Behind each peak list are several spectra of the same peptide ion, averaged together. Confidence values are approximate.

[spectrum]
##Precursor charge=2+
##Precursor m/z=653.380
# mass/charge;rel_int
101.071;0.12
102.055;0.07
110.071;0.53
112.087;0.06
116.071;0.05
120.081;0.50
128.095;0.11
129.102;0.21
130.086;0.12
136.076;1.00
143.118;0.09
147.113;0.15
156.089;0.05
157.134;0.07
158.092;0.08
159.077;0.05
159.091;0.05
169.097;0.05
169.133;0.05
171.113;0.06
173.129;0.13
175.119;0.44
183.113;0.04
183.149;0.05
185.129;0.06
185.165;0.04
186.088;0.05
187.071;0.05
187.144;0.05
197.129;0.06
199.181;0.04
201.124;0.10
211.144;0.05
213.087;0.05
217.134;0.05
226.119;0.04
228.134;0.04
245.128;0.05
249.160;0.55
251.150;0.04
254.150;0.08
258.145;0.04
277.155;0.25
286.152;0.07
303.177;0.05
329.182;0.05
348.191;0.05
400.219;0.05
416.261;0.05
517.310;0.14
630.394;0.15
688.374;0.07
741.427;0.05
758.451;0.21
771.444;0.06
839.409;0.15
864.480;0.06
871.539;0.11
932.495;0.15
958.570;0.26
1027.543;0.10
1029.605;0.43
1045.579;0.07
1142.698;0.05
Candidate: YLASLQITLQR
How sure: very high, 99%
Cleavages seen: 10 of 10 | Species: Escherichia coli | Order taken from the database: none
Explained peaks:
175.119: y1 +R
303.177: y2 +Q
416.261: y3 +L
517.310: y4 +T
630.394: y5 +I
758.451: y6 +Q
871.539: y7 +L
958.570: y8 +S
1029.605: y9 +A
1142.698: y10 +L
277.155: b2 +YL
348.191: b3 +A
158.092: y1-NH3
286.152: y2-NH3
741.427: y6-NH3
771.444: b7-H2O
249.160: a2
157.134: LA-CO internal
159.077: AS internal
173.129: SL-CO internal
183.113: SL-H2O internal
185.129: LA internal
201.124: SL internal
329.182: SLQ internal
400.219: ASLQ internal
101.071: imm. Q
112.087: imm. R-NH3
136.076: imm. Y

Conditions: Sample: Escherichia coli. Which fragmentation method? HCD.